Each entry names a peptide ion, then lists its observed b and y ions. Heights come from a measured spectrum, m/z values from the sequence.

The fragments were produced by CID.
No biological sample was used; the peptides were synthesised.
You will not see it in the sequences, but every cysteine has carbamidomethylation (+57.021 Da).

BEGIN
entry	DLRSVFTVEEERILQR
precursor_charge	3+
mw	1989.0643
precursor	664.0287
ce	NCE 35
343.227 / 33 y5 2+
407.748 / 100 y6 2+
472.251 / 67 b4
529.346 / 17 y4
710.383 / 33 y11 2+
759.917 / 17 y12 2+
803.433 / 100 y13 2+
844.454 / 33 b14 2+
908.484 / 50 b15 2+
1047.547 / 17 b9
1176.589 / 17 b10
END

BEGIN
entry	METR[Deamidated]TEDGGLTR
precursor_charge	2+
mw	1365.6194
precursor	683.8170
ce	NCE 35
261.090 / 15 b2
276.167 / 16 y2
362.138 / 14 b3
389.251 / 7 y3
446.272 / 30 y4
503.294 / 30 y5
519.223 / 12 b4
553.775 / 75 y10 2+
618.321 / 100 y6
620.271 / 10 b5
747.363 / 50 y7
749.313 / 19 b6
848.411 / 97 y8
864.340 / 11 b7
921.362 / 8 b8
978.383 / 3 b9
1005.496 / 14 y9
1091.467 / 8 b10
1106.544 / 22 y10
1192.515 / 6 b11
1235.586 / 1 y11
END

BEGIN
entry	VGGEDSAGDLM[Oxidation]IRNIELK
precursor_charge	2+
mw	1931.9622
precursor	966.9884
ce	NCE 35
343.161 / 3 b4
389.239 / 7 y3
458.188 / 14 b5
502.324 / 4 y4
545.220 / 4 b6
573.339 / 5 y9 2+
616.257 / 15 b7
659.309 / 4 b13 2+
673.279 / 2 b8
694.882 / 4 y12 2+
716.330 / 5 b14 2+
738.398 / 100 y13 2+
772.468 / 30 y6
788.306 / 49 b9
795.911 / 26 y14 2+
837.394 / 27 b16 2+
860.433 / 6 y15 2+
885.552 / 31 y7
888.943 / 28 y16 2+
893.936 / 25 b17 2+
901.390 / 12 b10
917.454 / 22 y17 2+
1032.587 / 17 y8
1048.425 / 4 b11
1145.671 / 79 y9
1161.509 / 7 b12
1260.698 / 8 y10
1317.719 / 35 y11
1388.757 / 11 y12
1431.653 / 5 b14
1475.789 / 17 y13
1544.737 / 20 b15
1590.816 / 3 y14
1673.780 / 44 b16
1786.864 / 8 b17
END

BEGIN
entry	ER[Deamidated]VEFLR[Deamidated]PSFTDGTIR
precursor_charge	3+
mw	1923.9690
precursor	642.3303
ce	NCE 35
288.203 / 3 y2
386.203 / 1 b3
388.203 / 7 b6 2+
389.251 / 1 y3
405.211 / 2 y7 2+
446.272 / 6 y4
466.745 / 19 b7 2+
497.254 / 100 y9 2+
515.246 / 7 b4
558.788 / 3 b9 2+
561.299 / 8 y5
575.796 / 27 y10 2+
632.322 / 18 b10 2+
662.347 / 26 y6
682.846 / 2 b11 2+
705.872 / 5 y12 2+
740.359 / 3 b12 2+
770.394 / 4 y13 2+
775.398 / 44 b6
809.415 / 7 y7
819.928 / 6 y14 2+
875.936 / 1 b15 2+
896.447 / 4 y8
898.471 / 4 y15 2+
932.484 / 25 b7
993.500 / 83 y9
END

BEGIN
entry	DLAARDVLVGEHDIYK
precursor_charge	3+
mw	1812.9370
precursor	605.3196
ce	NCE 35
229.118 / 7 b2
300.155 / 3 b3
310.176 / 8 y2
338.177 / 12 y5 2+
371.193 / 6 b4
402.698 / 2 y6 2+
423.260 / 15 y3
427.740 / 9 b8 2+
431.209 / 39 y7 2+
477.274 / 6 b9 2+
480.743 / 51 y8 2+
505.785 / 2 b10 2+
527.294 / 4 b5
537.285 / 9 y9 2+
538.287 / 16 y4
570.306 / 3 b11 2+
586.819 / 10 y10 2+
638.836 / 15 b12 2+
642.321 / 17 b6
644.333 / 2 y11 2+
675.346 / 24 y5
696.349 / 69 b13 2+
722.383 / 3 y12 2+
741.389 / 46 b7
752.891 / 26 b14 2+
757.902 / 21 y13 2+
793.420 / 47 y14 2+
804.389 / 15 y6
834.423 / 53 b15 2+
854.473 / 81 b8
861.410 / 100 y7
953.541 / 22 b9
960.479 / 34 y8
1010.563 / 5 b10
1073.563 / 4 y9
1139.605 / 8 b11
END

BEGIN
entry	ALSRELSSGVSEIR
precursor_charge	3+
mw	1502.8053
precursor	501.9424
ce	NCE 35
175.119 / 15 y1
185.128 / 13 b2
209.126 / 1 y3 2+
214.634 / 6 b4 2+
252.642 / 4 y4 2+
272.160 / 4 b3
279.156 / 1 b5 2+
288.203 / 56 y2
302.177 / 11 y5 2+
330.687 / 10 y6 2+
335.698 / 9 b6 2+
374.203 / 21 y7 2+
379.214 / 15 b7 2+
417.246 / 42 y3
417.719 / 10 y8 2+
422.730 / 19 b8 2+
428.262 / 12 b4
451.241 / 28 b9 2+
474.261 / 29 y9 2+
504.278 / 3 y4
538.783 / 1 y10 2+
544.291 / 33 b11 2+
557.304 / 8 b5
603.346 / 19 y5
608.812 / 14 b12 2+
616.833 / 9 y11 2+
660.367 / 100 y6
665.354 / 6 b13 2+
670.388 / 19 b6
716.891 / 8 y13 2+
747.400 / 12 y7
757.420 / 16 b7
834.432 / 7 y8
844.452 / 8 b8
901.474 / 12 b9
1000.542 / 1 b10
END

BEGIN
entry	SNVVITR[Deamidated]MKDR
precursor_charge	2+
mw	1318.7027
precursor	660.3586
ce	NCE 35
202.082 / 28 b2
290.146 / 21 y2
301.151 / 64 b3
386.222 / 2 b7 2+
400.219 / 43 b4
404.211 / 1 y6 2+
418.241 / 13 y3
460.753 / 7 y7 2+
510.287 / 44 y8 2+
513.303 / 32 b5
549.281 / 100 y4
559.821 / 37 y9 2+
573.303 / 2 b10 2+
614.351 / 20 b6
616.843 / 16 y10 2+
706.366 / 25 y5
771.436 / 2 b7
807.414 / 85 y6
902.476 / 7 b8
920.498 / 97 y7
1019.567 / 50 y8
1030.571 / 3 b9
1118.635 / 5 y9
1145.598 / 35 b10
END

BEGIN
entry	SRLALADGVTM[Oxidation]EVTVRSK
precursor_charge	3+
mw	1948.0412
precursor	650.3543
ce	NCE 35
195.627 / 1 y3 2+
234.145 / 5 y2
244.140 / 7 b2
245.161 / 3 y4 2+
271.176 / 1 b5 2+
295.685 / 2 y5 2+
345.219 / 5 y6 2+
357.224 / 6 b3
364.208 / 1 b7 2+
390.246 / 27 y3
392.719 / 7 b8 2+
409.740 / 4 y7 2+
428.262 / 14 b4
442.253 / 7 b9 2+
483.258 / 29 y8 2+
489.314 / 27 y4
492.777 / 30 b10 2+
533.782 / 69 y9 2+
541.346 / 20 b5
566.295 / 48 b11 2+
583.316 / 8 y10 2+
590.362 / 100 y5
611.827 / 55 y11 2+
612.383 / 57 b6
630.816 / 34 b12 2+
669.340 / 8 y12 2+
680.350 / 6 b13 2+
689.430 / 56 y6
704.859 / 12 y13 2+
727.410 / 78 b7
730.874 / 10 b14 2+
761.401 / 11 y14 2+
780.409 / 12 b15 2+
784.431 / 47 b8
796.919 / 14 y15 2+
818.473 / 51 y7
853.461 / 23 y16 2+
858.459 / 36 b16 2+
883.500 / 87 b9
901.975 / 32 b17 2+
931.512 / 1 y17 2+
965.508 / 23 y8
984.547 / 30 b10
1066.556 / 23 y9
1131.583 / 4 b11
1260.625 / 5 b12
END